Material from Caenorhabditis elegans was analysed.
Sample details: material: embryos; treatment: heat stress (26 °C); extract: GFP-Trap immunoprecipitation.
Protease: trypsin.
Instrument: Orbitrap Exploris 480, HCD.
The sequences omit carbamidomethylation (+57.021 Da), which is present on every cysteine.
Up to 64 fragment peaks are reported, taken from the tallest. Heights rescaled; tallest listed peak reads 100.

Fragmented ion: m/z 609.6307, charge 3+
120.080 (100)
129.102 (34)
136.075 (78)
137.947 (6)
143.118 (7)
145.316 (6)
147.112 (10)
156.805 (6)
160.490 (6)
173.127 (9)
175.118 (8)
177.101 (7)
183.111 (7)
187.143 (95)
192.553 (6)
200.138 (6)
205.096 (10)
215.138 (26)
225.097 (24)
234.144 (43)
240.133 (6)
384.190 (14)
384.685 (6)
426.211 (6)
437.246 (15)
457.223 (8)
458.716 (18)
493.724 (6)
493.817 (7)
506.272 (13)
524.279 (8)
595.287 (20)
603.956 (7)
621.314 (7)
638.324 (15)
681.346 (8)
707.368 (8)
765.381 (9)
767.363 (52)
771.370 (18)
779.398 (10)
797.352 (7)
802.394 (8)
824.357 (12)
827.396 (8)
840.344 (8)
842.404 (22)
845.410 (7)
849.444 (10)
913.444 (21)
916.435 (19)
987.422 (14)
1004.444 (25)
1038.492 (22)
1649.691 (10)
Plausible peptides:
* HSVLSNEFAAFM(ox)KDSK	almost certain, 99%
Mods: oxidation on M12 | Elemental formula: C80H123N21O26S | Share of listed intensity explained: 50% | Backbone bonds with an ion: 11 of 15 | Taxon: Caenorhabditis elegans | Stretches of unproven order: V3-L4, F11-D14
Assigned peaks:
120.080 (100) imm. F
129.102 (34) y1-H2O
136.075 (78) ?
137.947 (6) ?
143.118 (7) ?
145.316 (6) ?
147.112 (10) y1
156.805 (6) ?
160.490 (6) ?
173.127 (9) ?
175.118 (8) ?
177.101 (7) ?
183.111 (7) ?
187.143 (95) ?
192.553 (6) ?
200.138 (6) ?
205.096 (10) ?
215.138 (26) ?
225.097 (24) b2
234.144 (43) y2
240.133 (6) ?
384.190 (14) b7²⁺
384.685 (6) ?
426.211 (6) ?
437.246 (15) b4
457.223 (8) y8²⁺
458.716 (18) ?
493.724 (6) ?
493.817 (7) ?
506.272 (13) b5-H2O
524.279 (8) b5
595.287 (20) y10²⁺
603.956 (7) p-NH3³⁺
621.314 (7) ?
638.324 (15) b6
681.346 (8) ?
707.368 (8) y6-CH4SO
765.381 (9) ?
767.363 (52) b7
771.370 (18) y6
779.398 (10) ?
797.352 (7) ?
802.394 (8) ?
824.357 (12) ?
827.396 (8) ?
840.344 (8) ?
842.404 (22) y7
845.410 (7) y15²⁺
849.444 (10) y8-CH4SO
913.444 (21) y8
916.435 (19) ?
987.422 (14) ?
1004.444 (25) ?
1038.492 (22) b10-H2O
1649.691 (10) ?